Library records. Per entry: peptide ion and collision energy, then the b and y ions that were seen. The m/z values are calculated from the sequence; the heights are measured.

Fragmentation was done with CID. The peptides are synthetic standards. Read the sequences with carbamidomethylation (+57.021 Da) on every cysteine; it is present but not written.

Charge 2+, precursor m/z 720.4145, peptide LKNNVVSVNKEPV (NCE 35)
```
- 215.139/33.0 = y2
- 242.186/3.0 = b2
- 344.182/3.0 = y3
- 356.229/4.0 = b3
- 427.758/2.0 = b8++
- 470.272/2.0 = b4
- 472.277/7.0 = y4
- 548.827/7.0 = b10++
- 569.341/19.0 = b5
- 586.320/17.0 = y5
- 599.825/5.0 = y11++
- 613.349/68.0 = b11++
- 661.875/27.0 = b12++
- 663.872/9.0 = y12++
- 668.409/35.0 = b6
- 685.388/10.0 = y6
- 755.441/9.0 = b7
- 772.420/32.0 = y7
- 854.509/23.0 = b8
- 871.488/34.0 = y8
- 968.552/10.0 = b9
- 970.557/3.0 = y9
- 1084.600/5.0 = y10
- 1096.647/28.0 = b10
- 1198.643/19.0 = y11
- 1225.690/100.0 = b11
```

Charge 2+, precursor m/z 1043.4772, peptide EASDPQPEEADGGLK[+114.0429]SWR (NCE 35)
```
- 361.198/1.0 = y2
- 448.230/6.0 = y3
- 628.257/6.0 = b6
- 690.368/6.0 = y4
- 729.852/10.0 = y12++
- 803.452/2.0 = y5
- 842.408/100.0 = y14++
- 854.353/1.0 = b8
- 860.474/2.0 = y6
- 899.921/6.0 = y15++
- 917.495/18.0 = y7
- 943.437/5.0 = y16++
- 978.956/1.0 = y17++
- 983.395/3.0 = b9
- 1032.522/4.0 = y8
- 1103.559/8.0 = y9
- 1169.459/5.0 = b11
- 1232.602/5.0 = y10
- 1361.644/1.0 = y11
- 1396.586/1.0 = b14
- 1458.697/33.0 = y12
- 1638.724/2.0 = b15
- 1683.808/1.0 = y14
```

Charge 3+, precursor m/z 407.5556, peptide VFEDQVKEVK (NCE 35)
```
- 147.113/2.0 = y1
- 246.181/3.0 = y2
- 247.144/10.0 = b2
- 365.727/4.0 = y6++
- 375.224/1.0 = y3
- 376.187/2.0 = b3
- 423.240/5.0 = y7++
- 487.761/100.0 = y8++
- 503.319/1.0 = y4
- 537.777/1.0 = b9++
- 561.295/45.0 = y9++
```

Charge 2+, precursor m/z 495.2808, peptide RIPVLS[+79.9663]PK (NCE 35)
```
- 147.113/6.0 = y1
- 233.660/2.0 = b4++
- 244.166/100.0 = y2
- 262.628/4.0 = y4++
- 270.192/40.0 = b2
- 290.202/2.0 = b5++
- 312.162/4.0 = y5++
- 360.688/4.0 = y6++
- 367.245/13.0 = b3
- 373.702/39.0 = b6++
- 411.164/45.0 = y3
- 417.230/11.0 = y7++
- 422.228/5.0 = b7++
- 466.314/56.0 = b4
- 524.248/13.0 = y4
- 579.398/50.0 = b5
- 623.316/14.0 = y5
- 720.369/80.0 = y6
- 746.396/5.0 = b6
- 833.453/9.0 = y7
- 843.449/4.0 = b7
```

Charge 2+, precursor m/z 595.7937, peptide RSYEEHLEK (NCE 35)
```
- 276.155/9.0 = y2
- 389.239/9.0 = y3
- 392.695/4.0 = y6++
- 401.678/52.0 = b6++
- 407.204/1.0 = b3
- 458.220/28.0 = b7++
- 522.741/100.0 = b8++
- 526.298/16.0 = y4
- 536.246/16.0 = b4
- 655.341/8.0 = y5
- 665.289/27.0 = b5
- 784.384/2.0 = y6
- 802.348/31.0 = b6
- 915.432/38.0 = b7
- 947.447/1.0 = y7
- 1034.479/2.0 = y8
- 1044.474/20.0 = b8
```

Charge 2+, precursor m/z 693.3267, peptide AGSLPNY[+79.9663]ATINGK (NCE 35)
```
- 216.098/3.0 = b3
- 318.177/5.0 = y3
- 329.182/5.0 = b4
- 431.261/4.0 = y4
- 529.239/100.0 = y9++
- 532.309/7.0 = y5
- 540.278/2.0 = b6
- 585.781/33.0 = y10++
- 603.346/9.0 = y6
- 629.297/9.0 = y11++
- 657.808/5.0 = y12++
- 783.307/5.0 = b7
- 846.376/6.0 = y7
- 854.344/4.0 = b8
- 955.392/3.0 = b9
- 960.419/4.0 = y8
- 1057.471/78.0 = y9
- 1068.476/4.0 = b10
- 1170.555/2.0 = y10
- 1182.519/2.0 = b11
- 1239.541/2.0 = b12
- 1257.588/1.0 = y11
```

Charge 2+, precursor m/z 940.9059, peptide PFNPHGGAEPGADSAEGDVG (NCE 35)
```
- 359.171/2.0 = b3
- 456.224/1.0 = b4
- 476.199/2.0 = y5
- 593.283/6.0 = b5
- 624.276/3.0 = b13++
- 634.268/4.0 = y7
- 650.305/3.0 = b6
- 667.792/3.0 = b14++
- 703.310/4.0 = b15++
- 707.326/1.0 = b7
- 749.295/2.0 = y8
- 761.824/2.0 = y17++
- 767.831/30.0 = b16++
- 778.363/9.0 = b8
- 796.342/4.0 = b17++
- 818.845/3.0 = y18++
- 820.332/2.0 = y9
- 853.856/100.0 = b18++
- 877.353/3.0 = y10
- 892.380/2.0 = y19++
- 903.390/80.0 = b19++
- 907.406/73.0 = b9
- 974.406/51.0 = y11
- 1004.458/1.0 = b10
- 1061.480/3.0 = b11
- 1103.449/3.0 = y12
- 1132.517/7.0 = b12
- 1231.507/3.0 = y14
- 1247.544/17.0 = b13
- 1288.529/4.0 = y15
- 1334.576/2.0 = b14
- 1405.613/6.0 = b15
- 1522.641/3.0 = y17
```

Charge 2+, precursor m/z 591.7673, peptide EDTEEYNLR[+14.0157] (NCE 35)
```
- 189.135/10.0 = y1
- 245.077/6.0 = b2
- 290.166/1.0 = y4++
- 302.219/17.0 = y2
- 346.124/3.0 = b3
- 354.687/1.0 = y5++
- 416.262/48.0 = y3
- 419.209/5.0 = y6++
- 469.733/15.0 = y7++
- 475.167/9.0 = b4
- 527.246/24.0 = y8++
- 579.325/100.0 = y4
- 604.210/8.0 = b5
- 708.367/48.0 = y5
- 767.273/5.0 = b6
- 837.410/11.0 = y6
- 881.316/2.0 = b7
- 938.458/14.0 = y7
- 994.400/5.0 = b8
- 1053.485/2.0 = y8
```

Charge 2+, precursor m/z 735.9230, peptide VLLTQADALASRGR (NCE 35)
```
- 213.160/9.6 = b2
- 232.140/7.7 = y2
- 326.244/11.5 = b3
- 365.720/48.1 = y7++
- 388.242/3.8 = y3
- 423.233/9.6 = y8++
- 427.292/13.5 = b4
- 458.752/26.9 = y9++
- 475.274/7.7 = y4
- 522.781/5.8 = y10++
- 546.311/11.5 = y5
- 555.350/13.5 = b5
- 573.305/23.1 = y11++
- 626.387/13.5 = b6
- 629.847/44.2 = y12++
- 659.395/11.5 = y6
- 686.389/19.2 = y13++
- 730.432/100.0 = y7
- 741.414/3.8 = b7
- 812.451/9.6 = b8
- 845.459/15.4 = y8
- 916.496/13.5 = y9
- 925.535/3.8 = b9
- 996.572/5.8 = b10
- 1044.554/7.7 = y10
- 1083.604/1.9 = b11
- 1145.602/5.8 = y11
- 1239.706/9.6 = b12
- 1258.686/3.8 = y12
- 1296.727/9.6 = b13
```